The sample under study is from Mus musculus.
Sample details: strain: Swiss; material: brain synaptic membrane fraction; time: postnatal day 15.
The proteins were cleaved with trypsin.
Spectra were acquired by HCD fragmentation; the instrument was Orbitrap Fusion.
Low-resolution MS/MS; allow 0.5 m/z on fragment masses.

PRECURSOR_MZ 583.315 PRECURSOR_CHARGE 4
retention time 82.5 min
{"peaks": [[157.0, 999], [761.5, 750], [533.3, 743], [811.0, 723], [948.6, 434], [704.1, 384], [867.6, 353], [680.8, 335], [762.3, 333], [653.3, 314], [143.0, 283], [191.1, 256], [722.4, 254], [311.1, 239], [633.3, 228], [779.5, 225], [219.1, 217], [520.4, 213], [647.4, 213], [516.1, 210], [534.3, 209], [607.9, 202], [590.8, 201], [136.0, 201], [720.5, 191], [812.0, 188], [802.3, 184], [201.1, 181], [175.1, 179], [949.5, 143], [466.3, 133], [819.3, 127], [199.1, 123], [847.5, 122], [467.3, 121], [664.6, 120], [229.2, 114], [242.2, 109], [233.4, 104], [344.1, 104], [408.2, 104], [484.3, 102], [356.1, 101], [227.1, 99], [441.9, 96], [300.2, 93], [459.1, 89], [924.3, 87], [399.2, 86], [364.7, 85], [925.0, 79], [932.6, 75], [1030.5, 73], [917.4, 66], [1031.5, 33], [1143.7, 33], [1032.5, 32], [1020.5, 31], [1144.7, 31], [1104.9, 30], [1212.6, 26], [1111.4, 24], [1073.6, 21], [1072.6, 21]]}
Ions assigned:
m/z 175.1: y1+ +R
m/z 533.3: y8++
m/z 590.8: y9++ +D
m/z 647.4: y10++ +L
m/z 704.1: y11++ +L
m/z 761.5: y12++ +D
m/z 811.0: y13++ +V
m/z 867.6: y14++ +L
m/z 356.1: b4+
m/z 484.3: b5+ +Q
m/z 633.3: b12++
m/z 466.3: b5-H2O+
m/z 1020.5: b10-NH3+
m/z 157.0: y1-H2O+ or y2++
m/z 924.3: y15++ or b9+
Leading candidate: QGGIQLLVDLLDHRMTEVHR - 99%
Monoisotopic mass: 2329.2325 Da; Matched intensity: 43%; Backbone bonds with an ion: 10 of 19; Protein: Catenin delta-2 (Ctnnd2, O35927); Position in protein: 588-607; Species: Mus musculus; Residues the ladder does not order: Q1-I4, H13-H19